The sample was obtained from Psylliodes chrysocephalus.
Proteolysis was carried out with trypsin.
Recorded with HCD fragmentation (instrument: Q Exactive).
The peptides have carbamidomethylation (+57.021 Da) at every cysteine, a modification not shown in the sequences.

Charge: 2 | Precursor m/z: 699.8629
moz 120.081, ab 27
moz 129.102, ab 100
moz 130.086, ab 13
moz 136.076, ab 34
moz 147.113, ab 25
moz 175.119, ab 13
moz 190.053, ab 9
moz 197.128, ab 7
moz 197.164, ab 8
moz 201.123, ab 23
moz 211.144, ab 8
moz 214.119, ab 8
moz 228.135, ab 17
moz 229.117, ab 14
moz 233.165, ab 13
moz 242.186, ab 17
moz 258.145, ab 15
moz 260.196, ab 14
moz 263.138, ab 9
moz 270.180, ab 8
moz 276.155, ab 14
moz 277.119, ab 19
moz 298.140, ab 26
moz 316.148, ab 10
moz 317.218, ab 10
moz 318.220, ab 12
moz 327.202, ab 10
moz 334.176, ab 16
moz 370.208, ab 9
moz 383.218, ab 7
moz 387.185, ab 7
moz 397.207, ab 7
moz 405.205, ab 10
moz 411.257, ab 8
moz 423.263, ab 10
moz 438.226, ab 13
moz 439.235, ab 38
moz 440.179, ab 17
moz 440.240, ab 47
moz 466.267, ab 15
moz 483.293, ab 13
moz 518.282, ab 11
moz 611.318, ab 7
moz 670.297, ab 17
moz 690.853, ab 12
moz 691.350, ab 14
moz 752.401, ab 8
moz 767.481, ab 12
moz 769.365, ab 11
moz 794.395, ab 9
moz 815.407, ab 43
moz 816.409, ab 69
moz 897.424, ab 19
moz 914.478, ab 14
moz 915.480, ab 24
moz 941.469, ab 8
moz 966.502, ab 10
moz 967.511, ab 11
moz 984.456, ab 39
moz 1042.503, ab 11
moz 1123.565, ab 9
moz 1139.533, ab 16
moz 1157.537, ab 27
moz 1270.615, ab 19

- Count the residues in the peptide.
  It has 11 residues.

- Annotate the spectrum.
  129.102: y1-H2O; 1157.537: y9; 120.081: imm(F); 147.113: y1; 1270.615: y10; 242.186: b2; 1139.533: y9-H2O; 258.145: y2-H2O; 276.155: y2; 691.350: precursor-NH3^2+; 130.086: y1-NH3; 690.853: precursor-H2O^2+; 518.282: y4; 1042.503: y8; 405.205: y3; 794.395: y6; 1123.565: b9; 941.469: y7; 752.401: b6; 387.185: y3-H2O

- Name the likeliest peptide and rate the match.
  KLDTFFELEEK - secure, 99%

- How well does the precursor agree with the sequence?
  Error +2.4 ppm vs. calculated m/z 699.8612.